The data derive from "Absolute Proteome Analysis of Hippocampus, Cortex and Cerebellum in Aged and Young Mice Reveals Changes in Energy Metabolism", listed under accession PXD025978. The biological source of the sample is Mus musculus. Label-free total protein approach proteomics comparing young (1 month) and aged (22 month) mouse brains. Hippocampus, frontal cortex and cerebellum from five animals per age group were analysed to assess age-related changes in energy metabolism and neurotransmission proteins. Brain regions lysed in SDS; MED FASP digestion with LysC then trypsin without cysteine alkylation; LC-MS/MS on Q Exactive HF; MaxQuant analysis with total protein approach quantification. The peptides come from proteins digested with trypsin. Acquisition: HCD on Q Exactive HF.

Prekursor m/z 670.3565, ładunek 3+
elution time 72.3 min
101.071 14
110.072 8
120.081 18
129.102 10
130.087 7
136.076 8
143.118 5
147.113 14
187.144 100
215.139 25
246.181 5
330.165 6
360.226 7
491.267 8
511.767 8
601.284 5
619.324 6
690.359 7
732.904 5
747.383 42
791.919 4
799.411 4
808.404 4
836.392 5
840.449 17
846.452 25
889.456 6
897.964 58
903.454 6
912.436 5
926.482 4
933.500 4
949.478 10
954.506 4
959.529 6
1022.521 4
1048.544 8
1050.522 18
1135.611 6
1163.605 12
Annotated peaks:
| m/z | ion |
|---|---|
| 101.071 | Imm-Q |
| 120.081 | Imm-F |
| 129.102 | y_1-H2O+ |
| 130.087 | y_1-NH3+ |
| 147.113 | y_1+ |
| 187.144 | a_2+ |
| 215.139 | b_2+ |
| 246.181 | y_2+ |
| 330.165 | b_3+ |
| 360.226 | y_3+ |
| 491.267 | y_4+ |
| 619.324 | y_5+ |
| 690.359 | y_6+ |
| 732.904 | y_13++ |
| 747.383 | y_7+ |
| 840.449 | y_15++ |
| 846.452 | y_8+ |
| 889.456 | y_16-NH3++ |
| 897.964 | y_16++ |
| 903.454 | b_8+ |
| 954.506 | y_17++ |
| 959.529 | y_9+ |
| 1022.521 | a_9+ |
| 1050.522 | b_9+ |
| 1135.611 | a_10+ |
| 1163.605 | b_10+ |
Top hit: TLDSQTRTFIVGAQMNVK
Match confidence: 99%
Mods: none
Chemical formula: C86H145N25O28S
Monoisotopic mass: 2008.0412 Da
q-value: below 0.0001
From protein: Large proline-rich protein BAG6 (Bag6, Q9Z1R2)
Residues: 23-40
Taxon: Mus musculus
Observed mass: 2008.048 Da
Residues whose order the peaks leave open: S4-Q5, T6-T8